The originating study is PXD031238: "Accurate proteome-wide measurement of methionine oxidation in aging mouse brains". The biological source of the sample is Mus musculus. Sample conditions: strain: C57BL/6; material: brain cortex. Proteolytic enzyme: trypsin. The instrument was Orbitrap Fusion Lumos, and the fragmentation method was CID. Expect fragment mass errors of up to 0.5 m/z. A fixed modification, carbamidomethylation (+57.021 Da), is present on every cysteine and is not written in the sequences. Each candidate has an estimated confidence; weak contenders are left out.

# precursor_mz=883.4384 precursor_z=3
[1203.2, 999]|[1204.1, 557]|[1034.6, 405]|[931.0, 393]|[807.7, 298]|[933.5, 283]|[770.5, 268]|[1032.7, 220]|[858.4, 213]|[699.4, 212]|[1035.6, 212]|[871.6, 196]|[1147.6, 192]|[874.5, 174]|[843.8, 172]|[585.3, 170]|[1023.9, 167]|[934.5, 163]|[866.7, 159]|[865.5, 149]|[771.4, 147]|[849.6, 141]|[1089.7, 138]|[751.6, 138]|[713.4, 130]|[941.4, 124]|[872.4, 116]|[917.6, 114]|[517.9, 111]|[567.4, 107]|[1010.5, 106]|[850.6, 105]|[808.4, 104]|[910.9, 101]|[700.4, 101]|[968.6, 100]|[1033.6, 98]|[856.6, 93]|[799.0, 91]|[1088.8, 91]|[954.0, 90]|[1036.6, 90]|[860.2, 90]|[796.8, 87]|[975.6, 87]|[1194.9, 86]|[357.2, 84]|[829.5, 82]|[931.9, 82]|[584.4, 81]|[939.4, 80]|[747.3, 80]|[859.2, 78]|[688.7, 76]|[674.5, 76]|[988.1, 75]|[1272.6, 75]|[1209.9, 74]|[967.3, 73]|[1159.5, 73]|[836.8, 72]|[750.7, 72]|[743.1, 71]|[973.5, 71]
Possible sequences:
1. EITQIQDTN(deam)DINDITYADLNLPK [90%]
Modifications: deamidation on N9
Elemental formula: C114H182N28O44
Calculated mass: 2647.2865 Da
Mass error: +2.6 ppm
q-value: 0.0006
Assigned peaks:
357.2 → y3+
517.9 → y9++
567.4 → y5-NH3+ or b5-H2O+
584.4 → y5+
585.3 → b5+
699.4 → y6+
700.4 → y6+ isotope
713.4 → b6+
751.6 → b13++
770.5 → y7+
771.4 → y7+ isotope
799.0 → b14-H2O++
849.6 → b15-H2O++
858.4 → b15++
910.9 → y16++
931.0 → b16-H2O++
933.5 → y8+
934.5 → y8+ isotope
968.6 → y17++
975.6 → b17++
1032.7 → y18++
1034.6 → y9+
1035.6 → y9+ isotope
1147.6 → y10+
1159.5 → b10+
1203.2 → b21++
1272.6 → b11+